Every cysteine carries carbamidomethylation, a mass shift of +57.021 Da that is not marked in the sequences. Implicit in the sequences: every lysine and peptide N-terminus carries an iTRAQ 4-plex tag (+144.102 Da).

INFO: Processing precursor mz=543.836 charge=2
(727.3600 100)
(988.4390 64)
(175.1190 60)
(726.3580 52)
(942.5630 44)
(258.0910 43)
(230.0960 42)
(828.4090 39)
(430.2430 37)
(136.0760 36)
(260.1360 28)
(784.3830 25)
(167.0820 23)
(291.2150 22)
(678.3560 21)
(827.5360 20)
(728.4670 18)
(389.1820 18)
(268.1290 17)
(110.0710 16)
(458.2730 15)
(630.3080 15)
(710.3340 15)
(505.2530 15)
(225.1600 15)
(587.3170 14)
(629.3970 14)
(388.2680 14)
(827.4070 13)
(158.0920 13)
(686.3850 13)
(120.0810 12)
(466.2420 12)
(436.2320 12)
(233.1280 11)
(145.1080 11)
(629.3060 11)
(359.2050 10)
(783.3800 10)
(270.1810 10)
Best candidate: DVVEVLLR
Est. probability: 0.99
Formula: C46[13C]3H87N12[15N]O14
Calculated mass: 1085.6566 Da
Explained intensity: 22%
Bonds covered: 6 of 7
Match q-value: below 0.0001
Fragment ions: 175.12 is y1, 629.40 is y5, 728.47 is y6, 827.54 is y7, 260.14 is b1, 359.21 is b2, 458.27 is b3, 587.32 is b4, 686.39 is b5, 158.09 is y1-NH3, 145.11 is whole tag

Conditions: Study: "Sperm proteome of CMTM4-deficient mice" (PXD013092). Taxon: Mus musculus. Sample conditions: material: sperm; itraq mix: Cmtm4 knockout and wild type. Proteins were proteolysed with trypsin. Instrument used: Q Exactive.